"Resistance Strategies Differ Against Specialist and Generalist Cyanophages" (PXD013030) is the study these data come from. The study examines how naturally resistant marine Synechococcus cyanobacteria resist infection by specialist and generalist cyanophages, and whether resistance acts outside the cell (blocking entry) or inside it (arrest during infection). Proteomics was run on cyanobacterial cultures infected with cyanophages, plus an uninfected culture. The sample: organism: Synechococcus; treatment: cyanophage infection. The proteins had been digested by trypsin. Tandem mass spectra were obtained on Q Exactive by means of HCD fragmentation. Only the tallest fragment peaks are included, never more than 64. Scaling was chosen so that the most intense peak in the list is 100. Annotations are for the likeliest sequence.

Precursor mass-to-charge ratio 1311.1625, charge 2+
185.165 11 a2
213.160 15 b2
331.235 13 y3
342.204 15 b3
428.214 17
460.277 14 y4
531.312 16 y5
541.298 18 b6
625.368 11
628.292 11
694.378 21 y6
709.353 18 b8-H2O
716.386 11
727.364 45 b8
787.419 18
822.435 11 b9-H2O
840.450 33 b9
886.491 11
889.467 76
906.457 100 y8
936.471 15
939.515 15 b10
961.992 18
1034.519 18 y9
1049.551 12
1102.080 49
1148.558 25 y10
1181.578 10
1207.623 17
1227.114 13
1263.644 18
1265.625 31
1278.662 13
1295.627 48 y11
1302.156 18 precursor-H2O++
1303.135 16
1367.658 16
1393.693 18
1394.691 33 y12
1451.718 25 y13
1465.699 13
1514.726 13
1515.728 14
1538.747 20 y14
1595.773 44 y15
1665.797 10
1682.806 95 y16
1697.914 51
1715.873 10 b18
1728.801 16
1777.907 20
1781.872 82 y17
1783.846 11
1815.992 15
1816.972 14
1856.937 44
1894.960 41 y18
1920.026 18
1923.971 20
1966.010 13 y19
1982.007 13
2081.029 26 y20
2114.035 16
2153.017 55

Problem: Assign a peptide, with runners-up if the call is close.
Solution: VIEAGAN(+0.98)AIVSGSGVFNQPDYAEAIK - 98%